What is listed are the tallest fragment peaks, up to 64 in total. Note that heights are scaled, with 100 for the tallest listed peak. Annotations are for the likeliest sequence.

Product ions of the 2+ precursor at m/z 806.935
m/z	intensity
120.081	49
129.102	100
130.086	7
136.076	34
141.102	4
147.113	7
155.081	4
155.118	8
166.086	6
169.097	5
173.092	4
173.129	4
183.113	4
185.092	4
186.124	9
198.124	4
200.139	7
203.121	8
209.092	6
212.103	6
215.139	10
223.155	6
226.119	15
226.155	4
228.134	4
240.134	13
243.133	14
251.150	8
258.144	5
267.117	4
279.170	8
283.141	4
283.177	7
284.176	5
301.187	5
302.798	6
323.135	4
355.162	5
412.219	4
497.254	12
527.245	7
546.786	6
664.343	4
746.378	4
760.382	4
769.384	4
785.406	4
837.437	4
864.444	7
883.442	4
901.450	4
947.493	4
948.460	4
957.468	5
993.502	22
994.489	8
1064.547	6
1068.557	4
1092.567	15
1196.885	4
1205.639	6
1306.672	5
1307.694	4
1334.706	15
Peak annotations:
- 120.081: Imm-F
- 136.076: Imm-Y
- 993.502: b9
- 1334.706: b12
- 1092.567: b10
- 497.254: b9^2+
- 279.170: y2
- 864.444: b8
- 166.086: y1
- 1205.639: b11
- 546.786: b10^2+
- 664.343: b6
Match: SSRGLYSIEVLELF
Estimated probability: 0.99
Mods: none
Molecular formula: C74H117N17O23
Calculated monoisotopic mass: 1611.8508 Da
Protein match: Nucleolar protein 11 (Nol11, Q8BJW5)
Species: Mus musculus
Precursor neutral mass: 1611.855 Da

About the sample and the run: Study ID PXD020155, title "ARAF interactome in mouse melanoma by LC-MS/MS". organism=Mus musculus. Sample details: strain: NRAS-mutated mouse melanoma cells; material: cultured melanoma cells; medium: HAM F-12 with 10% fetal bovine serum; extract: anti-ARAF immunoprecipitation, on-bead tryptic digest. Enzyme: trypsin. Instrument: Q Exactive HF-X, HCD.